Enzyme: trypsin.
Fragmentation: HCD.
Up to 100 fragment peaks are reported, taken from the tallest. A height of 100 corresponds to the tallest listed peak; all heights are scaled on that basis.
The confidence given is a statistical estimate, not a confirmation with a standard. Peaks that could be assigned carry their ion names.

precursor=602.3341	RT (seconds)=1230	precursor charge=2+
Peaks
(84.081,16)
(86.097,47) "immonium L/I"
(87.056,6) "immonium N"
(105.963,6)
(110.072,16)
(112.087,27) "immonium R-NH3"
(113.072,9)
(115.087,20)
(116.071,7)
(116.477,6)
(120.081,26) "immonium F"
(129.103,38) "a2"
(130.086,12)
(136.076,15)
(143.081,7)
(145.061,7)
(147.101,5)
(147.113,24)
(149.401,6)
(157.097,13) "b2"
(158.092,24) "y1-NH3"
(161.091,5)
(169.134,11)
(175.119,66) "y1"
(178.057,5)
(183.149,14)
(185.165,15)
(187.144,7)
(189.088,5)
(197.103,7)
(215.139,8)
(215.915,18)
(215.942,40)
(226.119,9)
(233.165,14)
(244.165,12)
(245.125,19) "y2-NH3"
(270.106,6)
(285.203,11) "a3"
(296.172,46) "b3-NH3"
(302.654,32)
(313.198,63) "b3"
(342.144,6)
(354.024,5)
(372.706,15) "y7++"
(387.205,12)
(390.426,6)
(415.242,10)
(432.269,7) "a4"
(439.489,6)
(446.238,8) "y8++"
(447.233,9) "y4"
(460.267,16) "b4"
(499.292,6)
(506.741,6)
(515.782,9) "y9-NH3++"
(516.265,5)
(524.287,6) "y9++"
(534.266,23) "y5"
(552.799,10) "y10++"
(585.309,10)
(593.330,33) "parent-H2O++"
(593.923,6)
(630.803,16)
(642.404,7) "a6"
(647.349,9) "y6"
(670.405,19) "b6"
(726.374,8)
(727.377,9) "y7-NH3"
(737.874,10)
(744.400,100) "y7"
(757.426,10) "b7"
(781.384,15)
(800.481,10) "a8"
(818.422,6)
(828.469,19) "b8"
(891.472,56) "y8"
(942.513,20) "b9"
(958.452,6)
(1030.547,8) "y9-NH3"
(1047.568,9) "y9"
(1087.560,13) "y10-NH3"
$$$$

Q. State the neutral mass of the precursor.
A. 1202.654 Da, calculated as (m/z − 1.00728) × 2.

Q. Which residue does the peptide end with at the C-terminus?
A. R = arginine.

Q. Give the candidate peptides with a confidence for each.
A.
* VGRFPISANSR: confident

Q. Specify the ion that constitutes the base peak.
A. The ion observed at m/z 744.400 is y7. It represents the last 7 residues (PISANSR), charge 1+.

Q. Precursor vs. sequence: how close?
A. Calculation gives m/z 602.3333, hence an error of +1.4 ppm.